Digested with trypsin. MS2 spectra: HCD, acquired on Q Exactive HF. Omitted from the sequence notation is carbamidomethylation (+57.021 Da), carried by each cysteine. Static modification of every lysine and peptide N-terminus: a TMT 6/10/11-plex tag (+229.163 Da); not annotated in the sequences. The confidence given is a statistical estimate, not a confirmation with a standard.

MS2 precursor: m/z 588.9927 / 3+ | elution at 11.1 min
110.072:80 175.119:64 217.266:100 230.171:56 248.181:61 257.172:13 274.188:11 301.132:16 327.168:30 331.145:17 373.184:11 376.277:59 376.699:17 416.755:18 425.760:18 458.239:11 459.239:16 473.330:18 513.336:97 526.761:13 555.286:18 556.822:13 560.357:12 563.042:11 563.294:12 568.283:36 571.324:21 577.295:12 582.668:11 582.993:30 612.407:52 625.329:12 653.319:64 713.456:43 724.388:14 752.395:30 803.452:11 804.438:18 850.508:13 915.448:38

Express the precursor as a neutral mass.
Multiplying (m/z − 1.00728) by 3 gives a neutral mass of 1763.956 Da.

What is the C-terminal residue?
It is lysine (K).

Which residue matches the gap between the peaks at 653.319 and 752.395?
Here the gap is 99.076, a match for valine (V) with its residue mass of 99.068.

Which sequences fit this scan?
NDGHVYHTVHK (confident)

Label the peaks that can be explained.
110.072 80 immonium H
175.119 64 n/a
217.266 100 n/a
230.171 56 intact tag
248.181 61 n/a
257.172 13 y2^2
274.188 11 n/a
301.132 16 internal YH
327.168 30 b4^2
331.145 17 n/a
373.184 11 n/a
376.277 59 y1
376.699 17 b5^2
416.755 18 y5-18^2
425.760 18 y5^2
458.239 11 n/a
459.239 16 b2
473.330 18 n/a
513.336 97 y2
526.761 13 b7^2
555.286 18 n/a
556.822 13 y7^2
560.357 12 n/a
563.042 11 n/a
563.294 12 n/a
568.283 36 b8-18^2
571.324 21 n/a
577.295 12 n/a
582.668 11 n/a
582.993 30 prec-18^3
612.407 52 y3
625.329 12 a4
653.319 64 b4
713.456 43 y4
724.388 14 n/a
752.395 30 b5
803.452 11 n/a
804.438 18 n/a
850.508 13 y5
915.448 38 b6

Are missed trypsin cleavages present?
No.

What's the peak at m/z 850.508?
That's y5 at m/z 850.508, in other words the last 5 residues (HTVHK), charge 1+.